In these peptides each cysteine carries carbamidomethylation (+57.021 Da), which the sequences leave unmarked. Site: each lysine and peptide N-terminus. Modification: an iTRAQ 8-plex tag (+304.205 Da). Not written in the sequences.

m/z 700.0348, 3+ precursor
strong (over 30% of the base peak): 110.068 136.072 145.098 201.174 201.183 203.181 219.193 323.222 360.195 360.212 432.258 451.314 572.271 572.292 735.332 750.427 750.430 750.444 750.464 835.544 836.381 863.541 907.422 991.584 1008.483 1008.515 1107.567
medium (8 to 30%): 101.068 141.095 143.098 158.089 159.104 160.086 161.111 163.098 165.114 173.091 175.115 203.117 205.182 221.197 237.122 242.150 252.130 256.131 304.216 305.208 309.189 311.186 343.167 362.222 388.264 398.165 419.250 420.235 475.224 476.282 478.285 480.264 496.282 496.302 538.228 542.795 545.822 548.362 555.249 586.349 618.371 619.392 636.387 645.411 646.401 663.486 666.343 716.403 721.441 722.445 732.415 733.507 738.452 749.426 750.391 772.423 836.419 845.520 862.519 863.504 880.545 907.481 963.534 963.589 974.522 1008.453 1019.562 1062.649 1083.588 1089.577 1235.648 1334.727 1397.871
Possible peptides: not identified
Observed mass: 2097.083 Da

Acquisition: This one is from Arachis hypogaea. Recorded for this sample: run type: fraction series; material: shell; extract: high-pH reversed-phase peptide fraction; itraq channels: mixed treatment conditions. Proteolysis was carried out with trypsin. Measured on TripleTOF 5600.